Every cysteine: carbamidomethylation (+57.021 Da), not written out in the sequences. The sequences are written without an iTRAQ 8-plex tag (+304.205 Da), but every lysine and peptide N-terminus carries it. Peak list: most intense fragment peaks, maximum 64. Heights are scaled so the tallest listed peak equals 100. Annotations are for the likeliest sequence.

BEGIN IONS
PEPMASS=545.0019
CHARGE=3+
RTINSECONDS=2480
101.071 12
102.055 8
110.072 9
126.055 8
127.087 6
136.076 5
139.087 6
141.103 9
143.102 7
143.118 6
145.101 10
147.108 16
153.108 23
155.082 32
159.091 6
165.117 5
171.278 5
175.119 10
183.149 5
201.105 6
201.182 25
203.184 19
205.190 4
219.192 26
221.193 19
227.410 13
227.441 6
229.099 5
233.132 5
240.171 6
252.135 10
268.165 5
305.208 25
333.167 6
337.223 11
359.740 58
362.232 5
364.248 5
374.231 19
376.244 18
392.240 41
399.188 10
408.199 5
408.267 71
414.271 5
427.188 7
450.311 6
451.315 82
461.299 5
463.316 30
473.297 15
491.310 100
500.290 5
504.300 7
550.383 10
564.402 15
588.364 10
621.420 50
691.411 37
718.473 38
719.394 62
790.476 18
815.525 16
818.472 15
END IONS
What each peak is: {"y1": 451.315, "y2": 564.402, "y3": 621.420, "y4": 718.473, "y4^2+": 359.740, "y5": 815.525, "y5^2+": 408.267, "b1": 392.240, "b2": 491.310, "b3": 588.364, "b5": 818.472, "b2-H2O": 473.297, "a1": 364.248, "a2": 463.316, "a5": 790.476, "internal PG-CO": 127.087, "internal PG": 155.082, "internal PM-CO": 201.105, "internal PM": 229.099, "internal PPG": 252.135, "internal PGI": 268.165}
Peptide call: SVPMVPPGIK
ID confidence: 99%
Also possible: none
Matched intensity: 55%; Measured neutral mass: 1631.984 Da; Stretches of unproven order: M4-V5

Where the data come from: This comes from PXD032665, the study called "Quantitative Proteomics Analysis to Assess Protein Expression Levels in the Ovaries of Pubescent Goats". Species of origin: Capra hircus. Experimental condition: strain: Anhui white goat; material: ovary; itraq mix: prepubertal and pubertal ovaries. Digestion was done with trypsin. Measurements were performed with Q Exactive HF as the instrument.